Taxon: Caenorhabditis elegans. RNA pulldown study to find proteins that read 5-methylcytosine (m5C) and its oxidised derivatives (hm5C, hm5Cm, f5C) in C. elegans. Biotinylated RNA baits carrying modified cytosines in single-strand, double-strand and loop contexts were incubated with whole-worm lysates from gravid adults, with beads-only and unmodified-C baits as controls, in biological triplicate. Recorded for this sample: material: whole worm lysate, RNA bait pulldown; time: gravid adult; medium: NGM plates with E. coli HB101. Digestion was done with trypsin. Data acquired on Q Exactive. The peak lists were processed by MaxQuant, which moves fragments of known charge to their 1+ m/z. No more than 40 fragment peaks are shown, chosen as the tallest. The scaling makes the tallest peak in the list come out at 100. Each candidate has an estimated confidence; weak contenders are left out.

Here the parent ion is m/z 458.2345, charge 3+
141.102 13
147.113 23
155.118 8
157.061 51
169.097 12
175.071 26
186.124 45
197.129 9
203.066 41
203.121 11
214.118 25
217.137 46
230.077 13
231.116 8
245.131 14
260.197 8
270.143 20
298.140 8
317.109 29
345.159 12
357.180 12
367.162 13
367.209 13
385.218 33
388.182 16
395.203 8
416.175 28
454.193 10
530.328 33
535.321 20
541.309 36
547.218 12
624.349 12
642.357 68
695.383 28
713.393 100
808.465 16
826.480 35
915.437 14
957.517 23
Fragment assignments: 147.113 = y1 +K | 385.218 = y3 +HT | 541.309 = y5 +GV | 642.357 = y6 +T | 713.393 = y7 +A | 826.480 = y8 +I | 957.517 = y9 +M | 203.066 = b2 +SD | 317.109 = b3 +N | 416.175 = b4 +V | 547.218 = b5 +M | 367.209 = y3-18 | 624.349 = y6-18 | 695.383 = y7-18 | 808.465 = y8-18 | 175.071 = a2 | 388.182 = a4 | 186.124 = int(NV-28) | 203.121 = int(VM-28) | 214.118 = int(NV) | 217.137 = int(MI-28) | 230.077 = int(DN) | 231.116 = int(VM) | 245.131 = int(MI) | 345.159 = int(NVM) | 395.203 = int(TGVH)
Hits: {"SDNVMIATGVHTK": "secure"}
Calculated mass: 1371.6816 Da
Precursor mass error: +0.0 ppm
Matched intensity: 76%
Cleavages seen: 9 of 12
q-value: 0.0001
Neutral mass: 1371.682 Da